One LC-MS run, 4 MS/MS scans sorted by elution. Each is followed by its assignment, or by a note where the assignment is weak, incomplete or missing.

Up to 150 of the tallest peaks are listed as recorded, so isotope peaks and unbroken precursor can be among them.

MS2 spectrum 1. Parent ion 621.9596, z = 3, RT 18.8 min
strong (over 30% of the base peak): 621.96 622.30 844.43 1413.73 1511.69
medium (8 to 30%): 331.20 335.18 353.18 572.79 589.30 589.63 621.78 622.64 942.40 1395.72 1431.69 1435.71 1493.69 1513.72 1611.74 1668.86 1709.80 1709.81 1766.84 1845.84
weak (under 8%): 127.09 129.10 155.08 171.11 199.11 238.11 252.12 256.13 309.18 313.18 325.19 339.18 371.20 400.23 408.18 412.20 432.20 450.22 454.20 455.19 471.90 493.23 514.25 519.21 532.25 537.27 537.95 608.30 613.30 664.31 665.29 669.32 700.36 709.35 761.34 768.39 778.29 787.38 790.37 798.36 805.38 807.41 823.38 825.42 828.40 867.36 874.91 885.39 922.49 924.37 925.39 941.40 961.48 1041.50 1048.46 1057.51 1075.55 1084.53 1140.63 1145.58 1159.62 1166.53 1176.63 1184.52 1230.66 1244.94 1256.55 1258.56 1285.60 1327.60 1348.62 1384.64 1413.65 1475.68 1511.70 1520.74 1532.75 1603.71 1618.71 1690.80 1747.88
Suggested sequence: PGPTPSATNVGSSGRS(ph)PSK
Match confidence: 85%
Runners-up: PGPTPSATNVGSS(ph)GRSPSK, probability 5%; PGPTPSATNVGSSGRSPS(ph)K, probability 5%
Precursor error: +2.5 ppm
Bond coverage: 11 of 18
Matched peaks (best match): {"127.09": "a2", "129.10": "y1-H2O", "155.08": "b2", "199.11": "int PT", "256.13": "int GPT", "331.20": "y3", "335.18": "b4-H2O", "353.18": "b4", "537.27": "b6", "589.30": "p-H3PO4^3", "608.30": "b7", "621.96": "p^3", "622.30": "p^3 iso1", "622.64": "p^3 iso2", "664.31": "y13^2", "700.36": "y7-H3PO4", "709.35": "b8", "798.36": "y7", "805.38": "b9-H2O", "823.38": "b9", "844.43": "y9-H3PO4", "867.36": "y8-H2O", "874.91": "y18-H2O^2", "885.39": "y8", "925.39": "y9-NH3", "942.40": "y9", "961.48": "b11-H2O", "1256.55": "y12", "1327.60": "y13", "1413.73": "y15-H3PO4", "1435.71": "b16-H3PO4", "1493.69": "y15-H2O", "1511.69": "y15", "1532.75": "b17-H3PO4", "1668.86": "y18-H3PO4", "1709.80": "y17", "1766.84": "y18"}

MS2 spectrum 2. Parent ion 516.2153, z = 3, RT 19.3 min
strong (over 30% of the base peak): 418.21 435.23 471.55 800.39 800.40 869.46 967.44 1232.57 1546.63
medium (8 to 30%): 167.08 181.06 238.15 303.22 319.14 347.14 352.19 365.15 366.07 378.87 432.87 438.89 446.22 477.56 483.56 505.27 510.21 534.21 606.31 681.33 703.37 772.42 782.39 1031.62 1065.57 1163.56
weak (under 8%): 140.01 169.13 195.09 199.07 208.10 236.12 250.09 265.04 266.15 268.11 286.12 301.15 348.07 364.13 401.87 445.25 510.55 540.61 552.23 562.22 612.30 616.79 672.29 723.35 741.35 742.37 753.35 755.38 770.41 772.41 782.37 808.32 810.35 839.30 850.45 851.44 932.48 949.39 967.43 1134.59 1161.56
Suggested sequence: ESS(ph)PVPS(ph)PTSDRK
Match confidence: 90%
Precursor error: +8.2 ppm
Bond coverage: 6 of 12
Matched peaks: {"199.07": "b2-H2O", "303.22": "y2", "352.19": "y6^2", "366.07": "b3-H2O", "435.23": "y8-H3PO4^2", "483.56": "p-H3PO4^3", "505.27": "y4", "510.21": "p-H2O^3", "606.31": "y5", "616.79": "y11-H3PO4^2", "703.37": "y6", "772.41": "y7-H3PO4", "869.46": "y8-H3PO4", "967.43": "y8", "1065.57": "y10-H3PO4", "1163.56": "y10", "1232.57": "y11-H3PO4", "1546.63": "p"}

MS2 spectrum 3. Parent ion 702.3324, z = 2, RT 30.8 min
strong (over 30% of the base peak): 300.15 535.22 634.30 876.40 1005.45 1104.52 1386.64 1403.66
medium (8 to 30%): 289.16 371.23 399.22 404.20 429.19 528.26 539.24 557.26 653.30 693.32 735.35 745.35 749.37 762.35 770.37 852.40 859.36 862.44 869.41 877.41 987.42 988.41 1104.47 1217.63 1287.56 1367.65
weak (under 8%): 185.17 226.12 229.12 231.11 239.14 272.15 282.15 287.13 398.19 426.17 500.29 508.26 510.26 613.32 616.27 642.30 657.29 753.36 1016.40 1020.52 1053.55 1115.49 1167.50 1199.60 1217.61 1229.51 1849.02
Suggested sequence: ADIVENQVMDNR
Match confidence: 99%
Precursor error: -0.6 ppm
Bond coverage: 8 of 11
Matched peaks: {"289.16": "y2", "300.15": "b3", "371.23": "a4", "399.22": "b4", "510.26": "b5-H2O", "528.26": "b5", "535.22": "y4", "634.30": "y5", "642.30": "b6", "693.32": "p-H2O^2", "762.35": "y6", "770.37": "b7", "852.40": "b8-NH3", "859.36": "y7-NH3", "876.40": "y7", "877.41": "y7 iso1", "987.42": "y8-H2O", "988.41": "y8-NH3", "1005.45": "y8", "1104.52": "y9", "1115.49": "b10", "1199.60": "y10-H2O", "1217.61": "y10", "1403.66": "p"}

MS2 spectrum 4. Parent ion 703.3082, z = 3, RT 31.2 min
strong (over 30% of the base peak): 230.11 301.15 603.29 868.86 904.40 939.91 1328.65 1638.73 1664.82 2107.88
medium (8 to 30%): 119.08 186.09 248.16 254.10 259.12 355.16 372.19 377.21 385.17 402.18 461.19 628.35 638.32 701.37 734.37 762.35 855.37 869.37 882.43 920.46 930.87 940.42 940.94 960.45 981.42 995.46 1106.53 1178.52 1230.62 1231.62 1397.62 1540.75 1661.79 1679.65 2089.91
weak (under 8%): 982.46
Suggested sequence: TQAAGPSS(ph)PPRPPT(ph)PEETK
Match confidence: 40%
Runners-up: TQAAGPS(ph)S(ph)PPRPPTPEETK, probability 35%; TQAAGPS(ph)SPPRPPT(ph)PEETK, probability 15%
Matched peaks (best match): {"230.11": "b2", "248.16": "y2", "301.15": "b3", "355.16": "b4-NH3", "372.19": "b4", "377.21": "y3", "603.29": "y5", "868.86": "y15^2", "869.37": "y15^2 iso1", "904.40": "y16^2", "930.87": "b17^2", "939.91": "y17^2", "940.42": "y17^2 iso1", "981.42": "b18^2", "1397.62": "y12-H3PO4", "1638.73": "y15-H3PO4"}

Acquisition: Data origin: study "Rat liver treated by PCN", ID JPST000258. Sample from Rattus rattus. Conditions of this sample: material: liver. Proteins were digested with trypsin. Mass spectrometer: TripleTOF 5600.